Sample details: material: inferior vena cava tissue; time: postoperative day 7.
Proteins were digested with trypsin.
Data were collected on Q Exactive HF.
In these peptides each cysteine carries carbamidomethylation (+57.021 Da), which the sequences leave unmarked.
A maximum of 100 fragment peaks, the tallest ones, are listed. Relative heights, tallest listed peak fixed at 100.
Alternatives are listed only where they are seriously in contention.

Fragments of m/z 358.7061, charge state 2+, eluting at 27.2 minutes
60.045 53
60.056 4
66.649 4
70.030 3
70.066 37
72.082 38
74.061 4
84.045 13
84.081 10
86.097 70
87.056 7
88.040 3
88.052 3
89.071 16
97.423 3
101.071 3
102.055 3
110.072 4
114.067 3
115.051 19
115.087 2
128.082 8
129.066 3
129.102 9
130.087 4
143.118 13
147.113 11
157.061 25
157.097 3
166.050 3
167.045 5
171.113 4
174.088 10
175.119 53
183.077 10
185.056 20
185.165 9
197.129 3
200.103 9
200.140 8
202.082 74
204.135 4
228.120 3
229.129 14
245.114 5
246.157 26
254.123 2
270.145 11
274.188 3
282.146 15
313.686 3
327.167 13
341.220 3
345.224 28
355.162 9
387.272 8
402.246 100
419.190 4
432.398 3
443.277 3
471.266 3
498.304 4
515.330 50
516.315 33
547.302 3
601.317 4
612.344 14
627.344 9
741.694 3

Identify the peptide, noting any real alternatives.
SNLGVAR - almost certain

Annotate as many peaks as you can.
60.05 is a1, 72.08 is imm(V), 86.10 is imm(L/I), 87.06 is imm(N), 129.10 is internal-GV-CO, 143.12 is internal-LG-CO, 157.10 is internal-GV, 171.11 is internal-LG, 174.09 is a2, 175.12 is y1, 185.06 is b2-NH3, 202.08 is b2, 229.13 is y2-NH3, 246.16 is y2, 341.22 is internal-LGVA, 345.22 is y3, 355.16 is b4-NH3, 402.25 is y4, 498.30 is y5-NH3, 515.33 is y5, 612.34 is y6-NH3

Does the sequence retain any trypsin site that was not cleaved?
None.

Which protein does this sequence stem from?
EMILIN-1 (Emilin1, Q99K41), residues 937 to 943.

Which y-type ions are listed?
y1, y2, y3, y4 and y5.

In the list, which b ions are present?
b2.